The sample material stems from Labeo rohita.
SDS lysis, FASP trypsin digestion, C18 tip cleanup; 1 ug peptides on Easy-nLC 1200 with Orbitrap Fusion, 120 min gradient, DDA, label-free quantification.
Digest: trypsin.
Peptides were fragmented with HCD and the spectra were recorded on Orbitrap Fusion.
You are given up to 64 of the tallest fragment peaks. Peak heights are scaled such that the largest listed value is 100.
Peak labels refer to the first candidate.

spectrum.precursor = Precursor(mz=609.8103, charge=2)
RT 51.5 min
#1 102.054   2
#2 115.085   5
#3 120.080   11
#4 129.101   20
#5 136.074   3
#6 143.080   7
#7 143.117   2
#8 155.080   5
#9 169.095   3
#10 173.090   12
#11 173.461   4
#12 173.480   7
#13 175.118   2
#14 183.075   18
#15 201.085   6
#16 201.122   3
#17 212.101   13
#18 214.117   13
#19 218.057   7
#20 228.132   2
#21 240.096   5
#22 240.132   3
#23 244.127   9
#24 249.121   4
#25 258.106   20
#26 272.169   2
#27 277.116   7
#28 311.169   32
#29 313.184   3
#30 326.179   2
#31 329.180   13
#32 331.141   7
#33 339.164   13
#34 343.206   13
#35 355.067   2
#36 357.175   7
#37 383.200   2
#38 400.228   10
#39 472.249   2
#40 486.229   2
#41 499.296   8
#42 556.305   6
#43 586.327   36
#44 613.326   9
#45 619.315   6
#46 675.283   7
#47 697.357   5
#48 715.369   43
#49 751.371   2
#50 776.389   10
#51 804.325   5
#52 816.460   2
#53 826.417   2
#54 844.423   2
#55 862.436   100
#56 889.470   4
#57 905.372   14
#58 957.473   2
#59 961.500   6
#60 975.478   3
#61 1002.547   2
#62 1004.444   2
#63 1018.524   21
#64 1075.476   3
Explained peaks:
862.436: y(8)
715.369: y(7)
586.327: y(6)
1018.524: y(10)
258.106: b(3)
183.075: b(2)-H2O
343.206: int. SVR
339.164: b(4)-H2O
329.180: a(4)
173.090: a(2)
120.080: F immonium
400.228: y(4)
244.127: y(3)
499.296: y(5)
277.116: int. FE
357.175: b(4)
201.085: b(2)
961.500: y(9)
240.096: b(3)-H2O
697.357: y(7)-H2O
249.121: int. FE-CO
975.478: b(9)
169.095: int. PA
486.229: b(5)-H2O
957.473: b(9)-H2O
844.423: y(8)-H2O
383.200: y(4)-NH3
102.054: a(1)
472.249: y(9)-H2O(2+)
228.132: int. AGV
Possible peptides:
#1 EAGVFESVRPAG, 0.99
Modifications: none | Theoretical neutral mass: 1217.6041 Da | Intensity explained: 64% | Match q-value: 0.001 | Order taken from the database: E1-A2, P10-G12